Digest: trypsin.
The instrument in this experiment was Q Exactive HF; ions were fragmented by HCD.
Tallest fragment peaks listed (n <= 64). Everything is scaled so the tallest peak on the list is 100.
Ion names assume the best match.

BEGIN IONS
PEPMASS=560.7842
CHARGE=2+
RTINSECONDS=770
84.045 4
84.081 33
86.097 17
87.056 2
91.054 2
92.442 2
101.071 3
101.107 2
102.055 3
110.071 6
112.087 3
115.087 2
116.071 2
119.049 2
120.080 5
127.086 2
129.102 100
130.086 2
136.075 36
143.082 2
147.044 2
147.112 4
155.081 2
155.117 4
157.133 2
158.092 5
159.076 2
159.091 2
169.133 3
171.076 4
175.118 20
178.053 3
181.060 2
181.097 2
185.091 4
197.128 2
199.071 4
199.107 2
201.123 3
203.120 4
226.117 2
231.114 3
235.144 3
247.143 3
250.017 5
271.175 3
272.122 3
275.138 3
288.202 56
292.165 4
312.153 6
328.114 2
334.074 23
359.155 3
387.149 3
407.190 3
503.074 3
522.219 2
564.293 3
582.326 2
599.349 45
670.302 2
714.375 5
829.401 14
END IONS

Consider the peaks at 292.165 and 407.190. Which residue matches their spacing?
It works out to 115.025, which fits aspartate (D) (residue mass 115.027).

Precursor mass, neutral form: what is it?
The value is 1119.554 Da, the product of (m/z − 1.00728) and 2.

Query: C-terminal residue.
Arginine, R.

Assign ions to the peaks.
175.118 → y1 +R
288.202 → y2 +L
599.349 → y5 +PVD
714.375 → y6 +D
829.401 → y7 +D
292.165 → b2 +YK
407.190 → b3 +D
522.219 → b4 +D
158.092 → y1-NH3
271.175 → y2-NH3
582.326 → y5-NH3
275.138 → b2-NH3
169.133 → int. PV-CO
197.128 → int. PV
312.153 → int. DPV
328.114 → int. DDP
359.155 → int. KDD
84.081 → Imm-K-NH3
86.097 → Imm-L/I
101.107 → Imm-K
112.087 → Imm-R-NH3
136.075 → Imm-Y

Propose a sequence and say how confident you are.
YKDDPVDLR
Estimated confidence: high, 99%

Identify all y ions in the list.
y1, y2, y5, y6 and y7.

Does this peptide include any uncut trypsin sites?
The number of missed sites is 1: after K2.